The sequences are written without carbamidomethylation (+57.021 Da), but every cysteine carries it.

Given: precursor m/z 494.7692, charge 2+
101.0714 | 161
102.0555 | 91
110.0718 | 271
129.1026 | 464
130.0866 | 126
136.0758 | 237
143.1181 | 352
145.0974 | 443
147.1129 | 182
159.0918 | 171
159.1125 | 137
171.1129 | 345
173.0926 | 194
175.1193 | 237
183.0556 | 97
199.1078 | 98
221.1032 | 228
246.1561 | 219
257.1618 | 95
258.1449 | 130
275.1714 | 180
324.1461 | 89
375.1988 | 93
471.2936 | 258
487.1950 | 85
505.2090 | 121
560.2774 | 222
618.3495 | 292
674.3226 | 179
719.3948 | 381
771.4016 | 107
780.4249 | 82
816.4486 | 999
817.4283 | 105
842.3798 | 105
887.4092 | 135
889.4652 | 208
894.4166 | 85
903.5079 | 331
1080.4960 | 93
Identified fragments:
y1: 147.1129
y2: 275.1714
y5: 618.3495
y6: 719.3948
y7: 816.4486
b2: 173.0926
y1-18: 129.1026
y1-17: 130.0866
y2-18: 257.1618
y2-17: 258.1449
a2: 145.0974
imm Q: 101.0714
imm E: 102.0555
Possible sequences:
1) TAPTTIEQK | very high, 99%
PTMs: none; Molecular formula: C42H73N11O16; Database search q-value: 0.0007; Protein match: Uncharacterized protein (Tb08.26A17.330, Q57XE3); Location: 26-34; Species: Trypanosoma brucei; Measured neutral mass: 987.524 Da; Residues whose order the peaks leave open: T1-A2, T5-E7

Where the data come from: The sample originates from Trypanosoma brucei. Experimental condition: material: cells; time: bloodstream form. The protein sample was treated with trypsin for digestion. The instrument used was Q Exactive. These are deconvoluted peaks, so an ion of higher charge, the precursor included, can appear at its 1+ m/z.